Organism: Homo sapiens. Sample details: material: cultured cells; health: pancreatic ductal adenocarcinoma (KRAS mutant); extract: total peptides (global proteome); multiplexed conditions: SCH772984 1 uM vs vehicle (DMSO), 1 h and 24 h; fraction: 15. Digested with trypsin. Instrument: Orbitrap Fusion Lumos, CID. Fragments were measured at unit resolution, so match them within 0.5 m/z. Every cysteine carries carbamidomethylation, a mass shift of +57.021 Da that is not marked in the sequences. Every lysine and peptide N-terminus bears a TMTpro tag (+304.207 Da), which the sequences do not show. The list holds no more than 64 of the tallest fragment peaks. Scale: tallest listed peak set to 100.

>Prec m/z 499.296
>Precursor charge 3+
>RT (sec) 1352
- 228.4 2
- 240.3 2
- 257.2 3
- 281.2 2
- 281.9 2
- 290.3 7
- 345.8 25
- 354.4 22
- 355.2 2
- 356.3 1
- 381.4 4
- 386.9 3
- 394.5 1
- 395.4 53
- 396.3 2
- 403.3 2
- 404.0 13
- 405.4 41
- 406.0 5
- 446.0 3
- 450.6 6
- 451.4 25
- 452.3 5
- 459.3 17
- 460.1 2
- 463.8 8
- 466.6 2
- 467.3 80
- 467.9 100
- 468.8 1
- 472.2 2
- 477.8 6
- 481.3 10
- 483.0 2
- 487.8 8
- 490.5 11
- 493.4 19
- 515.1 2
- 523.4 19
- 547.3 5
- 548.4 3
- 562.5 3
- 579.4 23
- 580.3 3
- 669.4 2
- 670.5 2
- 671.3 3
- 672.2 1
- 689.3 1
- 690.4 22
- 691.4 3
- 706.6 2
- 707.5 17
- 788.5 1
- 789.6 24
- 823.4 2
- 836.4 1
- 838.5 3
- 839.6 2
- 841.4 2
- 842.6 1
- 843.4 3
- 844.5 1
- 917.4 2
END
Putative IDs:
1. EQQVQQK | 0.98
PTMs: only the fixed ones; Chemical formula: C52[13C]14H112N14[15N]4O20; Bonds covered: 5 of 6; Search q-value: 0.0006; From protein: Solute carrier family 38 member 10 (SLC38A10, Q9HBR0); Position in protein: 707-713; Measured neutral mass: 1494.866 Da; Stretches of unproven order: E1-Q2
Ions assigned: 290.3 y2++, 354.4 y3++, 395.4 b4++, 404.0 y4++, 451.4 y1+, 452.3 y1+ isotope, 459.3 b5++, 467.9 y5++, 493.4 p-H2O+++, 523.4 b6++, 579.4 y2+, 580.3 y2+ isotope, 690.4 b3+, 691.4 b3+ isotope, 707.5 y3+